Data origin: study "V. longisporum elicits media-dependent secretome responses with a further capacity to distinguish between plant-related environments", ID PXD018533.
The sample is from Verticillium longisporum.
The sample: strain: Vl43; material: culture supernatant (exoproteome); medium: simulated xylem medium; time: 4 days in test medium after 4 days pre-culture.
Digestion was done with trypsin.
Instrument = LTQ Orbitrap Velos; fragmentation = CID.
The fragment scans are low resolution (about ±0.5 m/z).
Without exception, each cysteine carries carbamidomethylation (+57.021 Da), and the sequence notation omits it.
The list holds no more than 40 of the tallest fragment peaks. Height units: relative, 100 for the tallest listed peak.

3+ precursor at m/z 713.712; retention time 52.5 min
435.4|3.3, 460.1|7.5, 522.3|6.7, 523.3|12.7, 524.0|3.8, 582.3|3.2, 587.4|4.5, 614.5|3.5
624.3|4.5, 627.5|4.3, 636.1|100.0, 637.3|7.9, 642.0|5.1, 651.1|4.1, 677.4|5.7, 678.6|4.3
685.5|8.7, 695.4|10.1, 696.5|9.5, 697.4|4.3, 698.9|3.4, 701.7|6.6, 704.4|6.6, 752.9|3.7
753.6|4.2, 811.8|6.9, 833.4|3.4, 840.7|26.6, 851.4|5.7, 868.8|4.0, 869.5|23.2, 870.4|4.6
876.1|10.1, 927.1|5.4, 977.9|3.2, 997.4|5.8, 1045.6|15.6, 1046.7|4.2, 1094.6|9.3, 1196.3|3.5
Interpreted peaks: 522.3 = y4+, 1045.6 = y9+, 523.3 = y9++, 636.1 = y11++ +PQ, 685.5 = y12++ +V, 840.7 = y16++, 876.1 = y17++ +A, 460.1 = b5+, 869.5 = b10+, 1094.6 = b12+ +PQ, 752.9 = b16++, 695.4 = b8-H2O+, 870.4 = b10+ isotope, 1046.7 = y9+ isotope
Likeliest peptide: DATTAGPVGVPQPQNAISIFR
P(correct): 99%
PTMs: none; Theoretical neutral mass: 2138.1120 Da; Measured neutral mass: 2138.114 Da